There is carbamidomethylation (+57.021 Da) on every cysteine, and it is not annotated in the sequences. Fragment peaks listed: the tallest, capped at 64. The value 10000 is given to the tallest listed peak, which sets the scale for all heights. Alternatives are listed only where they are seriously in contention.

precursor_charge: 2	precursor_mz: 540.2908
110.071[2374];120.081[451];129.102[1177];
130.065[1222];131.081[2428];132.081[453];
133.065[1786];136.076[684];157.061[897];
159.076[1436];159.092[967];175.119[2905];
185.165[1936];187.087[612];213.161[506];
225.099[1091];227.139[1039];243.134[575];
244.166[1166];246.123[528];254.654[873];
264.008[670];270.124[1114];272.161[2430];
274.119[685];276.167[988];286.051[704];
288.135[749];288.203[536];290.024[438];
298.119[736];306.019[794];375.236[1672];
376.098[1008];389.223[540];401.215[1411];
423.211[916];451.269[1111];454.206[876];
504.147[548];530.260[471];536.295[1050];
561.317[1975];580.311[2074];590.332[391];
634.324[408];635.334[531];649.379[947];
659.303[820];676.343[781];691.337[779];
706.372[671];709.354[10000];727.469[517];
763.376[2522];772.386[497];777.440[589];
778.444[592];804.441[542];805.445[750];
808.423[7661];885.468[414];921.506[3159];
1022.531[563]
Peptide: SALVEEYLR [confident, 99%]
Calculated mass: 1078.5659 Da; Mass error: +1.1 ppm; Bonds covered: 7 of 8; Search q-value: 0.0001; Protein's organism: Mycobacterium tuberculosis; Precursor neutral mass: 1078.567 Da
Fragment ions: y5 709.354, y6 808.423, y7 921.506, y1 175.119, b3 272.161, a2 131.081, y4 580.311, internal-LV-CO 185.165, b2 159.076, a3 244.166, y3 451.269, y5-H2O 691.337, Y immonium 136.076, y2 288.203, internal-LV 213.161
Probably co-isolated: RHEILQLELLKPK [z=3] - b3 423.211, b4 536.295, b5 649.379, y6 727.469, b6 777.440

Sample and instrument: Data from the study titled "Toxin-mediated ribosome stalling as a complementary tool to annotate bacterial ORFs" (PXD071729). The sample originates from Mycobacterium tuberculosis H37Rv. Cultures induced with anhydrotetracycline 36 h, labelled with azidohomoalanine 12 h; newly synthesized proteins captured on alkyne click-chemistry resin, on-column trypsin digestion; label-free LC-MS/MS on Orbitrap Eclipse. Proteins were subjected to digestion with trypsin. The instrument was Orbitrap Eclipse.